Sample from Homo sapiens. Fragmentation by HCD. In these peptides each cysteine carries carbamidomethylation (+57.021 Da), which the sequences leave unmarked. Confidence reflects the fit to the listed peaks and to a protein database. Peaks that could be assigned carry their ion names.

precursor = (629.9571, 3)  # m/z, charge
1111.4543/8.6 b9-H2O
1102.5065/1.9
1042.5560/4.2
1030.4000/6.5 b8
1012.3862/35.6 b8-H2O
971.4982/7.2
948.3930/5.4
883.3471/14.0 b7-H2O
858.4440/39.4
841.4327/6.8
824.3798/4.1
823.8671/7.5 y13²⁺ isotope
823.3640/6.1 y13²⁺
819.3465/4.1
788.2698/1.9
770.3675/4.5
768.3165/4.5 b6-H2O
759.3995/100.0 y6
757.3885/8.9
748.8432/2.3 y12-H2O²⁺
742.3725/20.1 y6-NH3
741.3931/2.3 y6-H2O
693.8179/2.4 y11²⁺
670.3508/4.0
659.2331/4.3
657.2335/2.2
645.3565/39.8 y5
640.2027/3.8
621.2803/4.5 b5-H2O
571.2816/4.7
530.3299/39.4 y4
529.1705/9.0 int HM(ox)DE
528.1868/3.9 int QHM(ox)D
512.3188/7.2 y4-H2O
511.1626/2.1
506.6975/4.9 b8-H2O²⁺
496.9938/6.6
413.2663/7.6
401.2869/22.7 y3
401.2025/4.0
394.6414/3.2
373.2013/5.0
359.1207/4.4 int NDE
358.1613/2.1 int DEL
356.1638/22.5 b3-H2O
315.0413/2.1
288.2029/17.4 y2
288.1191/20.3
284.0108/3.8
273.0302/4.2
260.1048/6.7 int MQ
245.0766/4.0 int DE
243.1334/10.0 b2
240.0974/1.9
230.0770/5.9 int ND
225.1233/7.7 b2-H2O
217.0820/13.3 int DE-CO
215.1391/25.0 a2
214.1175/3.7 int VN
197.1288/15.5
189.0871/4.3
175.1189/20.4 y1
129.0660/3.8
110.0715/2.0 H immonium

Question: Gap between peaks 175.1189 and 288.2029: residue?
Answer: A difference of 113.0840 is observed; it matches leucine or isoleucine (L/I), residue mass 113.0841.

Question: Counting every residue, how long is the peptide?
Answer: It has 15 residues.

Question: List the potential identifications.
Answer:
* ELMQHM(ox)DEVNDELIR | 99%